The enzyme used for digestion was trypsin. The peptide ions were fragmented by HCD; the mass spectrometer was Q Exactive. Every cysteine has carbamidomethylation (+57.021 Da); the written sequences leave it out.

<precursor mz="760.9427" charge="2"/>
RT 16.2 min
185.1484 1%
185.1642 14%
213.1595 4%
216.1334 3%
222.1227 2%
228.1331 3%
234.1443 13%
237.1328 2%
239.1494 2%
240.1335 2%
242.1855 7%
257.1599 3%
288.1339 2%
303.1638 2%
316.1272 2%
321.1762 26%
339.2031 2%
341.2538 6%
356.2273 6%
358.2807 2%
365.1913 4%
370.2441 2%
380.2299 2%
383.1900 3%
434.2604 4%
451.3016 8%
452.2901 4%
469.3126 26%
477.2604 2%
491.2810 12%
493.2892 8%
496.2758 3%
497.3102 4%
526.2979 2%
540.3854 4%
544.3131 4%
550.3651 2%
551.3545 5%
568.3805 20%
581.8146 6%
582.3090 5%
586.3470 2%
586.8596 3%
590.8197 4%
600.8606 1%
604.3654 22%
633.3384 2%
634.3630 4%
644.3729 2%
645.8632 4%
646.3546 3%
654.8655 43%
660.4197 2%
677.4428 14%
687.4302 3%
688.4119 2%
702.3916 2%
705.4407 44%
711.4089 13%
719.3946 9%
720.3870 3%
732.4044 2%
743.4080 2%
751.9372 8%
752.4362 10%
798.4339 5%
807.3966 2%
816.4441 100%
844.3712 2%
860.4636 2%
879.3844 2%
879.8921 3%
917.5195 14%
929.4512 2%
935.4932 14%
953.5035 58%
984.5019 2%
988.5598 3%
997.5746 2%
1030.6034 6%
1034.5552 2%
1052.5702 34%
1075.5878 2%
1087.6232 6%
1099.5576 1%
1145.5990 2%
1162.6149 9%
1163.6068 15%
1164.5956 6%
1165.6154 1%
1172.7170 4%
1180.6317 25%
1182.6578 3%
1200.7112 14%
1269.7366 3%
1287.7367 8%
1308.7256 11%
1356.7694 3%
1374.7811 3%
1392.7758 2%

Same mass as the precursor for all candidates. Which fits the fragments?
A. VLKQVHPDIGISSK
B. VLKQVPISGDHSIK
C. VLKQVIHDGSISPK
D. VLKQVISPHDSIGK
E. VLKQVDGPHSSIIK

Candidate A: VLKQVHPDIGISSK. b and y ions that find a matching peak: 29 for A, 13 for B, 13 for C, 13 for D and 13 for E.

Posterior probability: 0.99
Ion assignments: a2 at 185.1642, b2 at 213.1595, y2-H2O at 216.1334, internal QV at 228.1331, y2 at 234.1443, internal VH at 237.1328, internal LK at 242.1855, internal KQ at 257.1599, y3-H2O at 303.1638, y3 at 321.1762, b3 at 341.2538, internal KQV at 356.2273, internal QVH at 365.1913, internal LKQ at 370.2441, internal PDIG at 383.1900, y4 at 434.2604, b4-H2O at 451.3016, b4-NH3 at 452.2901, b4 at 469.3126, y9++ at 477.2604, y5 at 491.2810, internal KQVH at 493.2892, internal PDIGI at 496.2758, a5 at 540.3854, b10++ at 544.3131, b5-H2O at 550.3651, b5-NH3 at 551.3545, b5 at 568.3805, y11-H2O++ at 581.8146, y11-NH3++ at 582.3090, y11++ at 590.8197, b11++ at 600.8606, y6 at 604.3654, b12++ at 644.3729, y12-H2O++ at 645.8632, y12-NH3++ at 646.3546, y12++ at 654.8655, a6 at 677.4428, b6-H2O at 687.4302, b6-NH3 at 688.4119, b6 at 705.4407, y13++ at 711.4089, y7 at 719.3946, precursor-H2O++ at 751.9372, precursor-NH3++ at 752.4362, y8-H2O at 798.4339, y8 at 816.4441, b8 at 917.5195, y9-H2O at 935.4932, y9 at 953.5035, b9 at 1030.6034, y10-H2O at 1034.5552, y10 at 1052.5702, b10 at 1087.6232, y11-H2O at 1162.6149, y11-NH3 at 1163.6068, a11 at 1172.7170, y11 at 1180.6317, b11 at 1200.7112, b12-H2O at 1269.7366, b12 at 1287.7367, y12 at 1308.7256, b13-H2O at 1356.7694, b13 at 1374.7811